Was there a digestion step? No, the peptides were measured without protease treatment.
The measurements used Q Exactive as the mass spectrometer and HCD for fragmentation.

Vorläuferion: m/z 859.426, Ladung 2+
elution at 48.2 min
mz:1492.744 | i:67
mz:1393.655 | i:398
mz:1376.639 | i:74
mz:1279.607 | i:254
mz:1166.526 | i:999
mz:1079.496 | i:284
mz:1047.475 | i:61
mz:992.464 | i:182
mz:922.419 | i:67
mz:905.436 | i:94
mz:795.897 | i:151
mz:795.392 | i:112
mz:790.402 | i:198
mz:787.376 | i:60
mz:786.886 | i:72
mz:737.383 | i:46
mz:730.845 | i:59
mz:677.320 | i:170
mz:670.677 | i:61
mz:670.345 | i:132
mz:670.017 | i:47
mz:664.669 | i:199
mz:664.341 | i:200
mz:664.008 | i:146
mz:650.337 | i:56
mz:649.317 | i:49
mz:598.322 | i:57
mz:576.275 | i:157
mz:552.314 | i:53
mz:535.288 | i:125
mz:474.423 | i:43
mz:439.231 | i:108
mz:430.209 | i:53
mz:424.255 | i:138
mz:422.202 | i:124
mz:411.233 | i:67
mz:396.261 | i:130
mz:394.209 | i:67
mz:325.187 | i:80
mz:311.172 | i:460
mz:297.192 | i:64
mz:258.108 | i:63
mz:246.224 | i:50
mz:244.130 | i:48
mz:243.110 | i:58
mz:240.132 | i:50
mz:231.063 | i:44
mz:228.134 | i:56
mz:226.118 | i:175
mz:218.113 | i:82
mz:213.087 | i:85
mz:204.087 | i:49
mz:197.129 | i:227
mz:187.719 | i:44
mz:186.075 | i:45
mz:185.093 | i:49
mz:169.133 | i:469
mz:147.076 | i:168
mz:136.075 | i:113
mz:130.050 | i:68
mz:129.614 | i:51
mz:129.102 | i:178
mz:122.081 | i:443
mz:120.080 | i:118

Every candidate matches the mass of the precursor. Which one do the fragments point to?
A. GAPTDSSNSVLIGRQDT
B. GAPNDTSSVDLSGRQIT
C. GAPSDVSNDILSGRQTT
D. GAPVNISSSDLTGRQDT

Candidate D.

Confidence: 0.90
Annotated peaks: 169.133 is int. PV-CO, 197.129 is int. PV, 226.118 is b3, 228.134 is int. NI, 297.192 is a4, 311.172 is int. PVN, 325.187 is b4, 411.233 is a5, 422.202 is b5-NH3, 424.255 is int. PVNI, 439.231 is b5, 535.288 is b6-NH3, 552.314 is b6, 576.275 is y5, 598.322 is int. PVNISS, 677.320 is y6, 786.886 is y15-NH3(2+), 790.402 is y7, 795.392 is y15(2+), 795.897 is y15(2+) iso1, 905.436 is y8, 992.464 is y9, 1079.496 is y10, 1166.526 is y11, 1279.607 is y12, 1376.639 is y13-NH3, 1393.655 is y13